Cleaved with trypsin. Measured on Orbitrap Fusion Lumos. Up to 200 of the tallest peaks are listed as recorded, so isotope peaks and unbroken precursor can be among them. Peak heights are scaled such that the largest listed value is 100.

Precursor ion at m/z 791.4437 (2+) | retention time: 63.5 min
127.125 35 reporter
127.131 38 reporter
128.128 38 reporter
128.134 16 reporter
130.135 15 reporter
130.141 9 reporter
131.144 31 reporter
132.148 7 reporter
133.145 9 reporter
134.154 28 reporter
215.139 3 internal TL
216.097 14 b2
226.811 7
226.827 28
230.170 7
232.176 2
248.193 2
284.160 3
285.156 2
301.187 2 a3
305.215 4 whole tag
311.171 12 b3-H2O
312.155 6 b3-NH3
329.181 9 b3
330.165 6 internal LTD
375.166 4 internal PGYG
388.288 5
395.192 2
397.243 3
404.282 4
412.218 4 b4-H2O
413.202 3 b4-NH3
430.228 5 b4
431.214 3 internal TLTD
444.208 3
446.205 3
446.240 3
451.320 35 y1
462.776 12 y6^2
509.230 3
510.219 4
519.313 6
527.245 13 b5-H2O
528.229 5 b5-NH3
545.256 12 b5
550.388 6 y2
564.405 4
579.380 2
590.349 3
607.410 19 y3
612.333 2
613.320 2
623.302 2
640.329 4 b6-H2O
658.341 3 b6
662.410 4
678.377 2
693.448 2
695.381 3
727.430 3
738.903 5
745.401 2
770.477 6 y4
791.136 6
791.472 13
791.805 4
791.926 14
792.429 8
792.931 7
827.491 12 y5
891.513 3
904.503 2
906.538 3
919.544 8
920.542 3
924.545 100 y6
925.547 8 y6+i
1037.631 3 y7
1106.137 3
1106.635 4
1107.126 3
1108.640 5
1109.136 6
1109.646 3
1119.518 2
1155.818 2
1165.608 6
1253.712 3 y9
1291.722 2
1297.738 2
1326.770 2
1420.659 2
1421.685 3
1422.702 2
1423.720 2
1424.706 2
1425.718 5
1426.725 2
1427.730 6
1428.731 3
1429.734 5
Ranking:
1) NTLTDIPGYGVK(tmtpro): 0.99
Formula: C65[13C]7H117N15[15N]2O22
Mass error: -0.4 ppm
Bonds covered: 10 of 11
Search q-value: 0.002
Protein: ABC-type transporter involved in lipoprotein release (lolE, Q6MIL7)
Position in protein: 197-208
Organism: Bdellovibrio bacteriovorus
Observed mass: 1580.873 Da